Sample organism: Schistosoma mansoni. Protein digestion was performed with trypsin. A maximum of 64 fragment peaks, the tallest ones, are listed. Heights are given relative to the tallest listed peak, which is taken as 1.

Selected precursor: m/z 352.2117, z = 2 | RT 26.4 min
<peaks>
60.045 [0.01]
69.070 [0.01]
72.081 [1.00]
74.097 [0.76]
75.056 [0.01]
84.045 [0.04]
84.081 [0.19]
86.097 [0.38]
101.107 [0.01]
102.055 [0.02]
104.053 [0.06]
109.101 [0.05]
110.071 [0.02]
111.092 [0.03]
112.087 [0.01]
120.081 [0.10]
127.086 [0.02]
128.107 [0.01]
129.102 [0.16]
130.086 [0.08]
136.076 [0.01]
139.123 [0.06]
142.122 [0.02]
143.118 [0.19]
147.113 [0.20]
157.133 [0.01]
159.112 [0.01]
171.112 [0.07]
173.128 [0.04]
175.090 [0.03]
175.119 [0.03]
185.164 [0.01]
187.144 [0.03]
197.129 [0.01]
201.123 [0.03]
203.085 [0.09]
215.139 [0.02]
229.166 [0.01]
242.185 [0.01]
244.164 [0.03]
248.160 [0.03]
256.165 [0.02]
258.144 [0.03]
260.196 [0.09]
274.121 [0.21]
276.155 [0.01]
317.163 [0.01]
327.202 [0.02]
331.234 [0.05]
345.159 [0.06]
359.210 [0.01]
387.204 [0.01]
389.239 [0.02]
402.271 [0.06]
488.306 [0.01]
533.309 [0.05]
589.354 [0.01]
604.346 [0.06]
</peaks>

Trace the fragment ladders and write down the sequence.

Precursor (2+) at m/z 352.2117: neutral mass 702.409 Da.

For the y series, read from the C-terminus and start from water plus a proton (19.018):
y1 147.113: +128.095 = K
y2 260.196: +113.083 = L/I
y3 331.234: +71.038 = A
y4 402.271: +71.037 = A
y5 533.309: +131.038 = M
y6 604.346: +71.037 = A
The whole peptide (MH+) lies 99.07 above the last y ion, matching V

The peptide comes out as VAMAALK, calculated mass 702.410 Da. The masses do not tell L from I, so that choice is not read from the ladders.

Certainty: 99%
Peaks accounted for: 147.113 is y1; 260.196 is y2; 331.234 is y3; 402.271 is y4; 533.309 is y5; 604.346 is y6; 171.112 is b2; 129.102 is y1-H2O; 130.086 is y1-NH3; 242.185 is y2-H2O; 143.118 is a2; 175.090 is internal AM-CO; 203.085 is internal AM; 256.165 is internal AAL; 274.121 is internal AMA; 345.159 is internal AMAA; 387.204 is internal MAAL; 72.081 is immonium V; 84.081 is immonium K-NH3; 86.097 is immonium L/I; 101.107 is immonium K; 104.053 is immonium M